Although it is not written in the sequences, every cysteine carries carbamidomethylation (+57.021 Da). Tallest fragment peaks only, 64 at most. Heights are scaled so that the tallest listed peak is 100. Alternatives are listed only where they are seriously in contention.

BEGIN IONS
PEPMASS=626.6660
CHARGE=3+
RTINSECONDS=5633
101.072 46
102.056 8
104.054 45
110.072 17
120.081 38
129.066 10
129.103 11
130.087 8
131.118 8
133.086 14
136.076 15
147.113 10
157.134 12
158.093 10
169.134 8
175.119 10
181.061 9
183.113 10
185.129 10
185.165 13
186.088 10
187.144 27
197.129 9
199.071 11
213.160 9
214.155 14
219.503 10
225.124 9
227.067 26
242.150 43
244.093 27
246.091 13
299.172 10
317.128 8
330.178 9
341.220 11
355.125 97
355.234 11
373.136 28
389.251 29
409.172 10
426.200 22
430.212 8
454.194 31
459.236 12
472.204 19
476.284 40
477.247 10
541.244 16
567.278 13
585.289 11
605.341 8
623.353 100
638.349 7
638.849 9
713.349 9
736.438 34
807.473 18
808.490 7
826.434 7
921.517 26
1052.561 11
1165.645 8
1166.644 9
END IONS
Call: EDQVIQLMNAIFSK[GG]K [99%]
Modified residues: a diglycine remnant of ubiquitin on K14
Molecular formula: C82H136N22O26S
Precursor mass error: +2.4 ppm
Matched intensity: 81%
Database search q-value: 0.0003
Protein's organism: Homo sapiens
Peak identities: y4 = 623.353, b3-H2O = 355.125, immonium Q = 101.072, immonium M = 104.054, internal-IQ = 242.150, y3 = 476.284, immonium F = 120.081, y5 = 736.438, b4-H2O = 454.194, y2 = 389.251, b3 = 373.136, internal-DQ = 244.093, b2-H2O = 227.067, y7 = 921.517, b4 = 472.204, y6 = 807.473, internal-IQ-CO = 214.155, internal-VI-CO = 185.165, internal-MN = 246.091, b5-H2O = 567.278, internal-AI-CO = 157.134, internal-FSK[GG]-H2O = 459.236, y8 = 1052.561, b5 = 585.289, internal-QVI = 341.220, y1-H2O = 129.103, internal-IQL = 355.234, internal-NA = 186.088, y1 = 147.113, internal-NAI = 299.172, internal-AI = 185.129, internal-FSK[GG] = 477.247, internal-NA-CO = 158.093, internal-VI = 213.160, y10-H2O^2+ iso1 = 638.849, y9 iso1 = 1166.644, b6 = 713.349, internal-SK[GG] = 330.178, internal-LMNA = 430.212, y4-H2O = 605.341, y1-NH3 = 130.087, y9 = 1165.645, internal-MNA = 317.128, a1 = 102.056, b7 = 826.434, y10-H2O^2+ = 638.349

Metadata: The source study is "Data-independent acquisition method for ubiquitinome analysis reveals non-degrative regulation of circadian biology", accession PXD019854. The sample derives from Homo sapiens. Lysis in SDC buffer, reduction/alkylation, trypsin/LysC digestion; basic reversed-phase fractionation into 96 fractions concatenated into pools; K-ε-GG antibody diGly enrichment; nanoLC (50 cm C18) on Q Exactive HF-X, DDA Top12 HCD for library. Experimental condition: strain: U2OS; material: cells; treatment: MG132 (proteasome inhibitor); dose: 10 µM; time: 4 h; medium: DMEM with 10% fetal bovine serum; extract: diGly (K-ε-GG) antibody enrichment; fraction: pool P2. Digest: trypsin. Peptide fragmentation: HCD.